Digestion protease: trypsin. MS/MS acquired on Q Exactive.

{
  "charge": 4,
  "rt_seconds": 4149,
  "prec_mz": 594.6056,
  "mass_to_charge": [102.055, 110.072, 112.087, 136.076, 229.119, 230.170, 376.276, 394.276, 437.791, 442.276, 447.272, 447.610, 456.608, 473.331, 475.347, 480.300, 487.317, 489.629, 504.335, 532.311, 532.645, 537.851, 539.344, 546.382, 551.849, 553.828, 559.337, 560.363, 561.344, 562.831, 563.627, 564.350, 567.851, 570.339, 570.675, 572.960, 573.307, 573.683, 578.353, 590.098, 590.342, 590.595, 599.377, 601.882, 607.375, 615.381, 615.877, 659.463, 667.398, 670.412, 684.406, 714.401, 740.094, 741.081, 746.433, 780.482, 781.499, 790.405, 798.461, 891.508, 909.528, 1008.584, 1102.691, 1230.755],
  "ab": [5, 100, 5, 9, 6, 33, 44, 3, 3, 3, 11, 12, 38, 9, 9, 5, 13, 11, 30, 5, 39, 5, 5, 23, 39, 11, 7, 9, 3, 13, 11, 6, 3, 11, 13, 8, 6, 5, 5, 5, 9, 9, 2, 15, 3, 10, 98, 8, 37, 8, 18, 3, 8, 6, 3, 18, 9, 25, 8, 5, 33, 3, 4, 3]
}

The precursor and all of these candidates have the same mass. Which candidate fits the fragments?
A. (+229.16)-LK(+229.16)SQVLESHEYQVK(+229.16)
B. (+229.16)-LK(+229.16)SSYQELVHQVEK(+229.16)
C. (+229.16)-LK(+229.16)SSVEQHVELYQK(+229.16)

C - (+229.16)-LK(+229.16)SSVEQHVELYQK(+229.16).

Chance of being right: 99%
Peak identities: 376.276 y1 | 504.335 y2 | 667.398 y3 | 780.482 y4 | 909.528 y5 | 1008.584 y6 | 394.276 b3++ | 437.791 b4++ | 1102.691 b6 | 551.849 b6++ | 1230.755 b7 | 615.877 b7++ | 684.406 b8++ | 456.608 b8+++ | 489.629 b9+++ | 798.461 b10++ | 532.645 b10+++ | 570.339 b11+++ | 891.508 y5-H2O | 590.098 precursor-H2O++++ | 590.342 precursor-NH3++++ | 229.119 int VE | 102.055 imm(E) | 110.072 imm(H) | 136.076 imm(Y) | 230.170 cleaved tag | 570.675 b11+++ isotope | 590.595 precursor-NH3++++ isotope